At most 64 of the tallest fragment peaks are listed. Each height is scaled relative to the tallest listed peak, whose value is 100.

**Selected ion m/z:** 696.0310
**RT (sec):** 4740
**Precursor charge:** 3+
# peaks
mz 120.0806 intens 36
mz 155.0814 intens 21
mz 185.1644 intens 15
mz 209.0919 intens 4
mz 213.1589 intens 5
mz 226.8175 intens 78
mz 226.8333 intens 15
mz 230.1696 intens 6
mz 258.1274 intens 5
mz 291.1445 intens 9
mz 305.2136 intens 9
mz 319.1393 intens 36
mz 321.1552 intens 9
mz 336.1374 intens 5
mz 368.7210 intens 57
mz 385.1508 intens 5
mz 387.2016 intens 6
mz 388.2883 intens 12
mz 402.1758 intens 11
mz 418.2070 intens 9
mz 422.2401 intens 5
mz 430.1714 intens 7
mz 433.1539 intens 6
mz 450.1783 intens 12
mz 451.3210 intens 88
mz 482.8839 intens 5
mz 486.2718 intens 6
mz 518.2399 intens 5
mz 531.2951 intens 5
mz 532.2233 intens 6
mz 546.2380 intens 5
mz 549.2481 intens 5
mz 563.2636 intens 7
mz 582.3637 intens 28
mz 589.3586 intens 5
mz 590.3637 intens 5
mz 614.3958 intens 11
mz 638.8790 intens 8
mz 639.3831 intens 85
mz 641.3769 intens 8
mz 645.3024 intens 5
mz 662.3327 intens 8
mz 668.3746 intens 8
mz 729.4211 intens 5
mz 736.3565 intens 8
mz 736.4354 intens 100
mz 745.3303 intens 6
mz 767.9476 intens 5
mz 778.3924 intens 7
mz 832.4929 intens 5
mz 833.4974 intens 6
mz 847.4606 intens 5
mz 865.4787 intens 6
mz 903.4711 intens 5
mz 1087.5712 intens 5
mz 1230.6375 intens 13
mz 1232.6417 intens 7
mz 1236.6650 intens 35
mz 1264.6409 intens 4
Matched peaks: 120.0806: imm. F, 155.0814: internal PG, 185.1644: a2, 213.1589: b2, 305.2136: intact tag, 319.1393: internal NGF, 336.1374: internal GFM, 368.7210: y4^2+, 450.1783: internal NGFM, 451.3210: y1, 531.2951: b5, 582.3637: y2, 639.3831: y3, 645.3024: b6-17, 662.3327: b6, 736.4354: y4, 847.4606: y5-18, 865.4787: y5, 903.4711: b8
Candidates:
  VINGFMIQGGGFEPGMK[TMTpro] - high, 99%
Modified residues: a TMTpro tag on K17; Chemical formula: C88[13C]7H149N21[15N]2O25S2; Monoisotopic mass: 2085.0712 Da; Mass error: -0.0 ppm; Share of listed intensity explained: 59%; Stretches of unproven order: V1-I2, N3-F5, I7-Q8, G9-F12

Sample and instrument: Peptides were generated by digestion with trypsin. Spectrometer: Orbitrap Fusion Lumos.